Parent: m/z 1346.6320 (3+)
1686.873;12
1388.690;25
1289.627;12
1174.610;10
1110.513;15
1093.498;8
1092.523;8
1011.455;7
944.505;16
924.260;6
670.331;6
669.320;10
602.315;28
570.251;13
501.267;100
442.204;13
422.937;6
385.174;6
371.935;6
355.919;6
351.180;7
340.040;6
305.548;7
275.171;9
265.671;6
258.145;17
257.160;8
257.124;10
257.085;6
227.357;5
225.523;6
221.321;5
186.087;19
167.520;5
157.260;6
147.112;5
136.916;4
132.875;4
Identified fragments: y1 +K 147.11 | y2 +Q 275.17 | y4 +PE 501.27 | y5 +T 602.32 | y8 +TQL 944.51 | y10 +MV 1174.61 | y15 1686.87 | b2 +NA 186.09 | b3 +A 257.12 | b5 +GQ 442.20 | b11 1011.46 | b12 +V 1110.51 | y2-18 257.16 | y2-17 258.15 | b12-17 1093.50 | PTGE internal 385.17 | PTGEGQ internal 570.25
Peptide candidates:
#1 NAAGQPTGEGQVFMNYDNTNELGQIVDMVTQLTPEQK	highly likely
Precursor error: -1.0 ppm
Share of listed intensity explained: 66%
Cleavages seen: 12 of 36
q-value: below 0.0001
Protein: Biopolymer transporter ExbD (CTM46_04295, A0A2D3LJF0)
Location: 69-105
Species: Prevotella intermedia

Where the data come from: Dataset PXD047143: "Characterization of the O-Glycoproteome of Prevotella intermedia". The biological source of the sample is Prevotella intermedia ATCC 25611 = DSM 20706. Prevotella intermedia was fractionated into membrane, soluble, detergent-extracted inner membrane and outer membrane vesicle samples to characterise its O-glycoproteome. Some membrane and vesicle samples were partially deglycosylated with trifluoromethanesulfonic acid. Proteins were separated by SDS-PAGE into 12 gel segments, digested and analysed by LC-MS/MS. Sample conditions: strain: ATCC 25611. Cleavage enzyme: trypsin. Instrument of acquisition: Orbitrap Fusion Lumos.